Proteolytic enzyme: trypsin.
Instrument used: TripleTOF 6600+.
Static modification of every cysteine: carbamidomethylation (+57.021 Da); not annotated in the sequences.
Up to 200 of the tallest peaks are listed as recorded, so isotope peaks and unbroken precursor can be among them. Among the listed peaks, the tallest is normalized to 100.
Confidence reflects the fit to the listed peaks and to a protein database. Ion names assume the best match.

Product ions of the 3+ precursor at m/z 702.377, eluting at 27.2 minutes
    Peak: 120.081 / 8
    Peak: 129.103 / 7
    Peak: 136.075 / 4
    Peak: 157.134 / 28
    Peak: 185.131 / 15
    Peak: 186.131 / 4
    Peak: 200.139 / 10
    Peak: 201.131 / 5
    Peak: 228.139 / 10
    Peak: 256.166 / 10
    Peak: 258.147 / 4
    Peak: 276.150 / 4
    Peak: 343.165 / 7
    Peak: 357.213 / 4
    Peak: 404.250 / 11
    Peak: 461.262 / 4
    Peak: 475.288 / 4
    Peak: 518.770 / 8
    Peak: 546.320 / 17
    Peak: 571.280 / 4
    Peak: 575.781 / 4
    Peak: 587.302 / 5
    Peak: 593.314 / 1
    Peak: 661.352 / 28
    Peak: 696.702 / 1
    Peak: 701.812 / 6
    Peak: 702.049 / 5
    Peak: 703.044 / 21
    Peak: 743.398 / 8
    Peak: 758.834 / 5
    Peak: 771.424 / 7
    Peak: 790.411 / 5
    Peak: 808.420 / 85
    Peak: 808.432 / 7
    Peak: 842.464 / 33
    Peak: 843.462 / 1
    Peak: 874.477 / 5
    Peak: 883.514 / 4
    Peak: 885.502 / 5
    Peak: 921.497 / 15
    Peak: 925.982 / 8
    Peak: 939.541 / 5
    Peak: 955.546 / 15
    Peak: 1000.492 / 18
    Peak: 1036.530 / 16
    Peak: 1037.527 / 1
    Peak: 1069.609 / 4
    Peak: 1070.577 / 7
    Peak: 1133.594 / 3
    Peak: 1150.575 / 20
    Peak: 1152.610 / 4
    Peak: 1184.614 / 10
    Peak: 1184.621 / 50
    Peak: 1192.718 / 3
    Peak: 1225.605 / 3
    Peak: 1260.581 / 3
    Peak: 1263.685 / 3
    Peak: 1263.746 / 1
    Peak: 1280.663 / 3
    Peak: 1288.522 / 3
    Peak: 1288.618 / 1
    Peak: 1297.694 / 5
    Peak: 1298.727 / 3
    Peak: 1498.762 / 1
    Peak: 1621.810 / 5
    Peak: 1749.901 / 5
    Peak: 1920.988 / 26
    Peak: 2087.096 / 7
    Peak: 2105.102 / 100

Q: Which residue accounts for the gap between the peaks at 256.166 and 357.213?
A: That is a gap of 101.047, so it matches threonine (T) (residue mass 101.048).

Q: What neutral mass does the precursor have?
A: Mass (neutral) 2104.109 Da, computed as (m/z − 1.00728) × 3.

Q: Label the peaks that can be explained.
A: y3 at 404.250; y4 at 475.288; y5 at 546.320; y6 at 661.352; y7 at 808.420; y8 at 921.497; y8^2 at 461.262; y9 at 1036.530; y9^2 at 518.770; y10 at 1150.575; y17 at 1920.988; b2 at 185.131; b3 at 256.166; b4 at 357.213; b7 at 743.398; b8 at 842.464; b9 at 955.546; b11 at 1184.614; b12 at 1297.694; y1-H2O at 129.103; y2-H2O at 258.147; y7-H2O at 790.411; b12-NH3 at 1280.663; a2 at 157.134; precursor-NH3^3 at 696.702; precursor at 2105.102; int AK at 200.139; imm F at 120.081; b8 isotope at 843.462; y9 isotope at 1037.527

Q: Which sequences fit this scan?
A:
1. ALATKEEVLNDIFDAAKEK (confidence 0.99)

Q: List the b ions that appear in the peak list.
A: b2, b3, b4, b7, b8, b9, b11 and b12.

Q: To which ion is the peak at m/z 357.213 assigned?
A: Peak m/z 357.213 -> b4: the first 4 residues (ALAT), charge 1+.